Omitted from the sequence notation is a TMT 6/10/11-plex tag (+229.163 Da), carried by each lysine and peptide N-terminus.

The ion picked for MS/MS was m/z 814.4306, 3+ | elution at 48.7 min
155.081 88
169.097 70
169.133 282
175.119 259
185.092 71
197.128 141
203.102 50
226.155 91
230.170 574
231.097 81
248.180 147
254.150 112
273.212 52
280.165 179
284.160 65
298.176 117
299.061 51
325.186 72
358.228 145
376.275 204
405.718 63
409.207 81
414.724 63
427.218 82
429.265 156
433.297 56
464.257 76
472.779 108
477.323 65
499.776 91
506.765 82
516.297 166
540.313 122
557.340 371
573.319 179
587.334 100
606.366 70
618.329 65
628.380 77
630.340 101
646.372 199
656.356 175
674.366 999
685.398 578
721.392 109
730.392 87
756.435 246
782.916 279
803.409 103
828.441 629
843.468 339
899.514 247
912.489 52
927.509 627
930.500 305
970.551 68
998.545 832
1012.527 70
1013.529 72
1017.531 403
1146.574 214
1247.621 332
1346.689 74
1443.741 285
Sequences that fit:
* QASGTPGVAPVTESSSAGAPSVVR | 99%
Mods: only the fixed ones; Formula: C100[13C]4H174N29[15N]O37; Mass error: -2.5 ppm; Intensity explained: 81%; Organism: Drosophila melanogaster; Observed mass: 2440.270 Da; Residues whose order the peaks leave open: P6-G7, P20-V23
Fragment assignments: 155.081 [PG internal] | 169.097 [AP internal] | 169.133 [PV-28 internal] | 175.119 [y1] | 185.092 [PS internal] | 197.128 [PV internal] | 203.102 [TE-28 internal] | 230.170 [cleaved tag] | 231.097 [TE internal] | 254.150 [PGV internal] | 280.165 [PVT-18 internal] | 284.160 [PSV internal] | 298.176 [PVT internal] | 325.186 [PGVA internal] | 358.228 [b1] | 427.218 [PVTE internal] | 429.265 [b2] | 516.297 [b3] | 540.313 [y5-17] | 557.340 [y5] | 573.319 [b4] | 628.380 [y6] | 646.372 [a5] | 656.356 [b5-18] | 674.366 [b5] | 685.398 [y7] | 756.435 [y8] | 828.441 [b7] | 843.468 [y9] | 899.514 [a8] | 912.489 [y10-18] | 927.509 [b8] | 930.500 [y10] | 970.551 [a9] | 998.545 [b9] | 1017.531 [y11] | 1146.574 [y12] | 1247.621 [y13] | 1346.689 [y14] | 1443.741 [y15]

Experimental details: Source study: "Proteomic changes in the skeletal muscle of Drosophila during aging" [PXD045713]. Source organism: Drosophila melanogaster. Recorded for this sample: run type: fraction series; strain: w1118; material: thorax (skeletal muscle), male; mixed conditions: age 1 week and 8 weeks; fraction: 7. Enzyme used for proteolysis: trypsin. Peptides were fragmented with HCD and the spectra were recorded on Orbitrap Fusion.